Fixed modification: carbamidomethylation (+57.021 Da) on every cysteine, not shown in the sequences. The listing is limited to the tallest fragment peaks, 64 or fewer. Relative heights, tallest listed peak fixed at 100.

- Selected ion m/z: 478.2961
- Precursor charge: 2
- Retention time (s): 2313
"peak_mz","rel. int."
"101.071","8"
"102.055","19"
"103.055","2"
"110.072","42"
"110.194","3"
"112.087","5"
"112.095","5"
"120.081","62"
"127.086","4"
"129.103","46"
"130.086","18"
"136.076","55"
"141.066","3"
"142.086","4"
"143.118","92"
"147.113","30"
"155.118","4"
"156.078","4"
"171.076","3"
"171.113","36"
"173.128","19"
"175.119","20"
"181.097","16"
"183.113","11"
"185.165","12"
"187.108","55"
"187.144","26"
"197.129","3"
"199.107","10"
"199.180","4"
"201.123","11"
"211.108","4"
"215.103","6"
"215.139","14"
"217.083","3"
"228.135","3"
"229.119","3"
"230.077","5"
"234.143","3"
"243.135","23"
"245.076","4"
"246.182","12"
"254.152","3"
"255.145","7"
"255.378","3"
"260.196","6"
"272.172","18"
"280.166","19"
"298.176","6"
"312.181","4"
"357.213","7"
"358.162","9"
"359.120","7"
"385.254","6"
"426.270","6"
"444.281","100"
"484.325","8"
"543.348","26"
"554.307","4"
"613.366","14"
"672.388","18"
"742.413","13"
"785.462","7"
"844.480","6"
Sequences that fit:
  AVIEVPTVK (secure)
Share of listed intensity explained: 42%
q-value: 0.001
From protein: Carboxyl-terminal protease (TPE_1680, S5ZNK7)
Position in protein: 195-203
Precursor neutral mass: 954.578 Da
Residues the ladder does not order: A1-V2, P6-T7
Ions assigned:
imm. E	102.055
y1-H2O	129.103
y1-NH3	130.086
a2	143.118
y1	147.113
b2	171.113
y2	246.182
internal VPT-H2O	280.166
internal VPT	298.176
y4-H2O	426.270
y4	444.281
y5	543.348
y6	672.388
Apparently also in the isolation window: DVEEVLPR [z=2] - y1 175.119, b2 215.103, y2 272.172, y3 385.254, y4 484.325, y5 613.366, y6 742.413

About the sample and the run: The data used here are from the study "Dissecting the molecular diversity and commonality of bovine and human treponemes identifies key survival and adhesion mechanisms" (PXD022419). Experimental condition: organism: Treponema pedis; material: cell pellet. Proteins were cut into peptides with trypsin. The peptides were measured on Q Exactive.